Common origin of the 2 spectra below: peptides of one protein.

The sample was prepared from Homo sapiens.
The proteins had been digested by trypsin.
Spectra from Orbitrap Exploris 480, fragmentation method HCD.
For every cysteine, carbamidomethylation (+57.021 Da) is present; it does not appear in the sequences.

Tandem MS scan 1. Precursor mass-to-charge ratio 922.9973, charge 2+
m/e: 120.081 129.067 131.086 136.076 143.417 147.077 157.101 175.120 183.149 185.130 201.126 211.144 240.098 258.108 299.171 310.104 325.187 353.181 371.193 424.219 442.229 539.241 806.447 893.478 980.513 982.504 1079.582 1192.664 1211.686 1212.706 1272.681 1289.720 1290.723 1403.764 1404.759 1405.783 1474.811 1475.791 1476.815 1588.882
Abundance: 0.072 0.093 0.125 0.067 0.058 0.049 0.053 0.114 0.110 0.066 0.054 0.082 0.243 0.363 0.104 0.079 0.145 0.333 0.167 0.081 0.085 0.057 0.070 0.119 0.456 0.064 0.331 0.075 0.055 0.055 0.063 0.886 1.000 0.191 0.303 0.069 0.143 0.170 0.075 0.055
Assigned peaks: 175.120 [y1], 806.447 [y7], 893.478 [y8], 980.513 [y9], 1079.582 [y10], 1192.664 [y11], 1289.720 [y12], 1403.764 [y13], 1474.811 [y14], 258.108 [b2], 371.193 [b3], 442.229 [b4], 1272.681 [y12-NH3], 240.098 [b2-H2O], 353.181 [b3-H2O], 424.219 [b4-H2O], 539.241 [b5-NH3], 183.149 [PI-CO internal], 211.144 [PI internal], 299.171 [LAN internal], 325.187 [NPI internal], 120.081 [imm. F], 1290.723 [y12 iso1], 1404.759 [y13 iso1]
Suggested sequence: EQLANPIVSSGNSLFLR (0.99)

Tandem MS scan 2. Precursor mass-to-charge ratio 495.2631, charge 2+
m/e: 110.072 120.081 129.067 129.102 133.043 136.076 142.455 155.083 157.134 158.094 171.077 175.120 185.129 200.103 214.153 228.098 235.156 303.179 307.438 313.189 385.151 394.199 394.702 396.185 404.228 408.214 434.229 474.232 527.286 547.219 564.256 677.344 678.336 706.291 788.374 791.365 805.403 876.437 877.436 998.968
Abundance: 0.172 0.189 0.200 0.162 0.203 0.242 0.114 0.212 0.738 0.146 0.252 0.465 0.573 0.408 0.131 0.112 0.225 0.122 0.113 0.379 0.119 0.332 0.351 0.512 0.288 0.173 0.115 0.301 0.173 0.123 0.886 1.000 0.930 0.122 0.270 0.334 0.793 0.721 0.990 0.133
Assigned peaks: 175.120 [y1], 303.179 [y2], 404.228 [y3], 564.256 [y4], 677.344 [y5], 805.403 [y6], 876.437 [y7], 185.129 [b2], 313.189 [b3], 158.094 [y1-NH3], 788.374 [y6-NH3], 394.199 [y6-H2O++], 157.134 [a2], 200.103 [AQ internal], 133.043 [imm. C(cam)]
Suggested sequence: IAQLCTQR (0.99)

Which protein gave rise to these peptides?
Cubilin (CUBN, O60494).